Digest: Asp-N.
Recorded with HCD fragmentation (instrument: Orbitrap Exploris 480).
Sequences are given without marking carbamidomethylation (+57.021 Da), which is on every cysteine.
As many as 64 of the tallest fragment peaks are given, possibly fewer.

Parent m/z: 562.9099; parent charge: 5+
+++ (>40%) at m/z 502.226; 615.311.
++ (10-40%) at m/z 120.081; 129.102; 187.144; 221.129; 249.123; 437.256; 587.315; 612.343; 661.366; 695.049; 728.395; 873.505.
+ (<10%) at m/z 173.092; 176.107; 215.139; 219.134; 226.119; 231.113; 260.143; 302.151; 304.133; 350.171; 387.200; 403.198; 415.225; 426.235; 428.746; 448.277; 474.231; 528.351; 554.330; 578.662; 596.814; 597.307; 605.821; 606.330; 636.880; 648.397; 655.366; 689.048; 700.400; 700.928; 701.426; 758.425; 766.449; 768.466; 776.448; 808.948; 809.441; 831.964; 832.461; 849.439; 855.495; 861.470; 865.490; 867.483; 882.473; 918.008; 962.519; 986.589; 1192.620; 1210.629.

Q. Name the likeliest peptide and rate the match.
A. {"DRTEIITFTAMMKSAKLPQTVKTLS": "99%"}

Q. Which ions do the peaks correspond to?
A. 120.08 imm(F) | 173.09 int TA | 187.14 int IT-28 | 215.14 int IT | 219.13 y2 | 221.13 int TF-28 | 226.12 int PQ | 231.11 int TF-18 | 249.12 int TF | 260.14 int MK | 304.13 int TAM | 350.17 int TFT | 387.20 int RTE | 415.23 b7^2 | 426.24 int PQTV | 428.75 y8-17^2 | 437.26 y8^2 | 448.28 y4 | 474.23 a4 | 502.23 b4 | 554.33 int PQTVK | 578.66 y16^3 | 587.32 a5 | 612.34 y17^3 | 615.31 b5 | 636.88 y12^2 | 648.40 y6 | 661.37 y18^3 | 695.05 y19^3 | 700.40 a6 | 700.93 y13^2 | 701.43 y13^2 isotope | 728.40 b6 | 766.45 y14^2 | 776.45 y7 | 831.96 y15^2 | 832.46 y15^2 isotope | 855.50 y8-18 | 867.48 y16^2 | 873.51 y8 | 918.01 y17^2 | 986.59 y9

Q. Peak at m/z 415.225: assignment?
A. m/z: 415.225 | Ion: b7^2 | Description: the first 7 residues (DRTEIIT), charge 2+